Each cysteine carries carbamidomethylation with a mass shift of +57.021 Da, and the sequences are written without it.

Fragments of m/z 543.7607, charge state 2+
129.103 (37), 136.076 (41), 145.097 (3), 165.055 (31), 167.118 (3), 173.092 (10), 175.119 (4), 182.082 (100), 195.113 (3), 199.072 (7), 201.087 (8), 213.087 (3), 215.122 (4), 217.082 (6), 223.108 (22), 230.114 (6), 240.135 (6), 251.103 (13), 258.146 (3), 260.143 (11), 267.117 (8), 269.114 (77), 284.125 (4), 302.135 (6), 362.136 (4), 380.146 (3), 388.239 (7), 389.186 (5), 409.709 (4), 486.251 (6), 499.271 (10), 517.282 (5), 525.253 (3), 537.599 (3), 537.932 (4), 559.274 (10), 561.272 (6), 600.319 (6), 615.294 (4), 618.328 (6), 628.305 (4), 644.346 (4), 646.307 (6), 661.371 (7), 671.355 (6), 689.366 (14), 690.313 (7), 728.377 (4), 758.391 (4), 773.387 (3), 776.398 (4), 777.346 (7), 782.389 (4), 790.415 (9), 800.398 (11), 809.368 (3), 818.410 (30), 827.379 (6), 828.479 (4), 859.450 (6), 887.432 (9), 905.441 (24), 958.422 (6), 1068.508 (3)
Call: KMKETAESY (prob. 0.99)
Chemical formula: C46H75N11O17S | Calculated monoisotopic mass: 1085.5063 Da | Mass error: +0.5 ppm | Protein's organism: Caenorhabditis elegans | Measured neutral mass: 1085.507 Da | Order not fixed by the main ion series: none
Interpreted peaks: 182.08 y(1), 269.11 y(2), 136.08 imm(Y), 818.41 b(7), 905.44 b(8), 689.37 b(6), 251.10 y(2)-H2O, 260.14 b(2), 800.40 b(7)-H2O, 499.27 b(4)-H2O, 173.09 internal TA, 887.43 b(8)-H2O, 790.42 a(7), 201.09 internal AE, 199.07 internal ES-H2O, 388.24 b(3), 661.37 a(6), 671.36 b(6)-H2O, 827.38 y(7), 217.08 internal ES, 302.14 internal ETA, 618.33 b(5), 600.32 b(5)-H2O, 958.42 y(8), 240.14 internal KE-H2O, 389.19 internal MKE, 517.28 b(4), 409.71 b(7)^2, 284.13 internal ETA-H2O, 809.37 y(7)-H2O, 145.10 internal TA-CO, 380.15 y(3)-H2O, 258.15 internal KE

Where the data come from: The analysed material came from Caenorhabditis elegans. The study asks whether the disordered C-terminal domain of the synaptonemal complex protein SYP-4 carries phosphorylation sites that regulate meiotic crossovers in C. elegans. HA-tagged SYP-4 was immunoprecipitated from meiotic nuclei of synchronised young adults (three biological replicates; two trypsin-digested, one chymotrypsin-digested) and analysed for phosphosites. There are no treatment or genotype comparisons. Sample details: strain: syp-4::ha(ie29); gfp::cosa-1(meIs8); genotype: HA-tagged SYP-4, GFP-tagged COSA-1; material: meiotic nuclei from germline; time: young adult (48 hours after L1); medium: peptone-enriched nematode growth medium with E. coli OP50; treatment: bait: anti-HA antibody (SYP-4::HA); extract: anti-HA immunoprecipitation, in-gel digestion. The digestion used chymotrypsin.